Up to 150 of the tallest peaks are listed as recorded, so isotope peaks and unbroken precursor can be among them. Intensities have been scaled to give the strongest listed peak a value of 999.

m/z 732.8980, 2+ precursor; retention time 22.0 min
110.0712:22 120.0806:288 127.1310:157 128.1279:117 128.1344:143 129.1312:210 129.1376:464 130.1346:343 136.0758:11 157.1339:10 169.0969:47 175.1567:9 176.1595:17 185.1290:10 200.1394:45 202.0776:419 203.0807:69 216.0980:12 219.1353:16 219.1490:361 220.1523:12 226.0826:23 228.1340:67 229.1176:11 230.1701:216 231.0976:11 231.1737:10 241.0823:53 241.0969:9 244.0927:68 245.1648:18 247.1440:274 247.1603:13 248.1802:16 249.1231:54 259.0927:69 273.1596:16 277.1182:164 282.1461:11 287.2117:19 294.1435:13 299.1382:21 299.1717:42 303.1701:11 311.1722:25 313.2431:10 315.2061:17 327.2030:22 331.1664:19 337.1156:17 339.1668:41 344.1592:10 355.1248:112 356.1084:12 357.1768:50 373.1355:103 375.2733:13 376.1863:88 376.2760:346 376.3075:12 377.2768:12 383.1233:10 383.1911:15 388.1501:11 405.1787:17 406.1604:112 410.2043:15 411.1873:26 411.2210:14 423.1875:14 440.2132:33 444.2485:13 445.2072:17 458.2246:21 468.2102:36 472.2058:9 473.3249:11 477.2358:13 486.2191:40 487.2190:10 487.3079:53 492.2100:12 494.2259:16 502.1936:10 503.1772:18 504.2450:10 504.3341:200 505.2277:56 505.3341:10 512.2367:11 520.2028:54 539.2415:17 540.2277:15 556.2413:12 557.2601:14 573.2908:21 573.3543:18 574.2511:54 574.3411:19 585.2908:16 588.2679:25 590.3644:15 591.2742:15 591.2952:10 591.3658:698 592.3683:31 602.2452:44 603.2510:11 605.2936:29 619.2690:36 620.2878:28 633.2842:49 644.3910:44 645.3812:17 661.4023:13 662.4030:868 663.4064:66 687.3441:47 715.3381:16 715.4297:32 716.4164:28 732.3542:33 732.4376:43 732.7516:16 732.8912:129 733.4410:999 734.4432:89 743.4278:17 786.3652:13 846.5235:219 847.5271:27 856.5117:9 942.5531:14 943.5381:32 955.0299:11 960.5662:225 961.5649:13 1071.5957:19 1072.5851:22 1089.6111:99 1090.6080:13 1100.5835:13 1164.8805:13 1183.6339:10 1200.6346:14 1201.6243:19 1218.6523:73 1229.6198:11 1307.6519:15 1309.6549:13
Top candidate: VFEENLAASQK(+229.16)
Match confidence: high
Mods: a TMT 6/10/11-plex tag on K11
Elemental formula: C62[13C]4H106N15[15N]O21
Theoretical neutral mass: 1463.7823 Da
Intensity explained: 70%
Backbone bonds with an ion: 8 of 10
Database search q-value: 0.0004
Observed mass: 1463.781 Da
Ion assignments: 120.0806 [Imm-F] | 127.1310 [reporter ion] | 128.1279 [reporter ion] | 128.1344 [reporter ion] | 129.1312 [reporter ion] | 129.1376 [reporter ion] | 130.1346 [reporter ion] | 157.1339 [internal LA-CO] | 185.1290 [internal LA] | 200.1394 [internal NL-CO] | 216.0980 [internal SQ] | 219.1490 [a2] | 220.1523 [a2 isotope] | 226.0826 [internal EN-H2O] | 228.1340 [internal NL] | 230.1701 [whole tag] | 231.0976 [internal EE-CO] | 231.1737 [whole tag isotope] | 241.0823 [internal EE-H2O] | 244.0927 [internal EN] | 247.1440 [b2] | 249.1231 [internal FE-CO] | 259.0927 [internal EE] | 277.1182 [internal FE] | 299.1717 [internal NLA] | 339.1668 [internal ENL-H2O] | 355.1248 [internal EEN-H2O] | 357.1768 [internal ENL] | 373.1355 [internal EEN] | 376.1863 [b3] | 376.2760 [y1] | 377.2768 [y1 isotope] | 388.1501 [internal FEE-H2O] | 406.1604 [internal FEE] | 477.2358 [a4] | 486.2191 [internal EENL] | 487.2190 [internal EENL isotope] | 487.3079 [y2-NH3] | 504.3341 [y2] | 505.2277 [b4] | 505.3341 [y2 isotope] | 520.2028 [internal FEEN] | 573.3543 [y3-H2O] | 574.3411 [y3-NH3] | 591.2742 [a5] | 591.3658 [y3] | 592.3683 [y3 isotope] | 602.2452 [b5-NH3] | 603.2510 [b5-NH3 isotope] | 619.2690 [b5] | 644.3910 [y4-H2O] | 645.3812 [y4-NH3] | 662.4030 [y4] | 663.4064 [y4 isotope] | 715.4297 [y5-H2O] | 716.4164 [y5-NH3] | 786.3652 [b7-NH3] | 846.5235 [y6] | 847.5271 [y6 isotope] | 942.5531 [y7-H2O] | 943.5381 [y7-NH3] | 960.5662 [y7] | 961.5649 [y7 isotope] | 1071.5957 [y8-H2O] | 1072.5851 [y8-NH3] | 1089.6111 [y8] | 1090.6080 [y8 isotope] | 1200.6346 [y9-H2O] | 1201.6243 [y9-NH3] | 1218.6523 [y9]

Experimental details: Derived from Chryseobacterium sp. P567. Sample details: strain: WX1; material: cells; time: 24 h; medium: doxycycline degradation medium. The peptides come from proteins digested with trypsin. Fragmentation by HCD; spectra measured on Orbitrap Exploris 480.